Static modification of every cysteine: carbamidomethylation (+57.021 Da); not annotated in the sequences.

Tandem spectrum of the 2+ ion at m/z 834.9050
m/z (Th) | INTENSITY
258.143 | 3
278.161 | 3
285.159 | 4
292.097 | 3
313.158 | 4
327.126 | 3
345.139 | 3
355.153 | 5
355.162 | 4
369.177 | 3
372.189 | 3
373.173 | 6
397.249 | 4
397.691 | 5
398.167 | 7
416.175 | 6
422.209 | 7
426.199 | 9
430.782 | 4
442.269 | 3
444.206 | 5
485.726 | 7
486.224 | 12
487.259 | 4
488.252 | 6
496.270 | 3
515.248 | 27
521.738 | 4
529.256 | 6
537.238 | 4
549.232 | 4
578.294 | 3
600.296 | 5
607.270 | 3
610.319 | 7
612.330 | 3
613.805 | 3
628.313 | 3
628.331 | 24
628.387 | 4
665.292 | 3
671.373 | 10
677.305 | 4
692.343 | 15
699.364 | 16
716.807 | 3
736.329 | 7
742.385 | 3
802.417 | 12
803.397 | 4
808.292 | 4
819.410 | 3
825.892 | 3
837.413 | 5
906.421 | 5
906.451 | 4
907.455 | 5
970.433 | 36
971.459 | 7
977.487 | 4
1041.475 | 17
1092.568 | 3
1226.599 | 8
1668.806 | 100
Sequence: DAVSAALAPHAQDGM[Oxidation]AK
Confidence: 0.99
Modifications: oxidation on M15; Molecular formula: C69H113N21O25S; Precursor mass error: +1.0 ppm; From protein: Methyltransferase (CCNA_03610, A0A0H3CDJ7); Residues: 248-264; Species: Caulobacter vibrioides; Neutral mass: 1667.795 Da; Order not shown by the fragments: D1-V3, P9-H10, G14-K17
Assigned peaks: 258.14 a3+, 355.16 b4-H2O+, 373.17 b4+, 422.21 y4+, 426.20 b5-H2O+, 444.21 b5+, 485.73 y9++, 515.25 b6+, 537.24 y5+, 610.32 b7-H2O+, 628.33 b7+, 665.29 y6+, 671.37 a8+, 692.34 y14++, 699.36 b8+, 736.33 y7+, 825.89 precursor-H2O++, 906.45 y9-CH4SO+, 970.43 y9+, 977.49 y10-CH4SO+, 1041.48 y10+, 1668.81 precursor+

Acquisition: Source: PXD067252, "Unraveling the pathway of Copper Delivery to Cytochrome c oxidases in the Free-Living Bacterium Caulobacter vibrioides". Biological source: Caulobacter vibrioides NA1000. Experimental condition: strain: NA1000; material: whole cells. Digestion enzyme: trypsin. MS instrument: timsTOF Pro.